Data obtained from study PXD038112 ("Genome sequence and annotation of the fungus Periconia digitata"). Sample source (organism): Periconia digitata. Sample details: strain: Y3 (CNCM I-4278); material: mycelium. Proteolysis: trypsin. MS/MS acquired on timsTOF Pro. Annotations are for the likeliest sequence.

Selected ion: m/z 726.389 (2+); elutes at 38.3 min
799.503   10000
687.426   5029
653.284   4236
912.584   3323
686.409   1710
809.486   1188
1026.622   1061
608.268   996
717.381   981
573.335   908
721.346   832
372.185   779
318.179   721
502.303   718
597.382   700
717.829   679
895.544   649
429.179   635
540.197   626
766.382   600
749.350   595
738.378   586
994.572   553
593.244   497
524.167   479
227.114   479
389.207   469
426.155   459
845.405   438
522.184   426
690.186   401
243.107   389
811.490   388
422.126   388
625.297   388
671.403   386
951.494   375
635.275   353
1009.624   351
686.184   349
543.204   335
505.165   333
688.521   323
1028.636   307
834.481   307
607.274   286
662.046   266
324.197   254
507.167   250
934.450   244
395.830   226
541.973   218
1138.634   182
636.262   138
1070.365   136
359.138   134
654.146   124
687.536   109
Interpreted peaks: 318.179: y3 +GNK; 389.207: y4 +A; 502.303: y5 +L; 573.335: y6 +A; 686.409: y7 +I; 799.503: y8 +I; 912.584: y9 +I; 1026.622: y10 +N; 426.155: b4; 540.197: b5 +N; 653.284: b6 +I; 766.382: b7 +I; 372.185: y4-NH3; 895.544: y9-NH3; 1009.624: y10-NH3; 1138.634: y11-NH3; 522.184: b5-H2O; 635.275: b6-H2O; 636.262: b6-NH3; 749.350: b7-NH3; 738.378: a7; 717.381: parent-H2O++; 243.107: internal-AGN
Proposed peptide: [Gln->pyro-Glu]-QANENIIIALAGNK
Confidence: 0.99
Alternative assignments: -
PTMs: cyclisation to pyroglutamate on the N-terminus | Formula: C63H106N18O21 | Explained intensity: 61% | Bonds covered: 8 of 13 | Protein: Rab5 (PDIGIT_LOCUS9224, A0A9W4UJG1) | Taxon: Periconia digitata | Order taken from the database: Q1-E4, G12-K14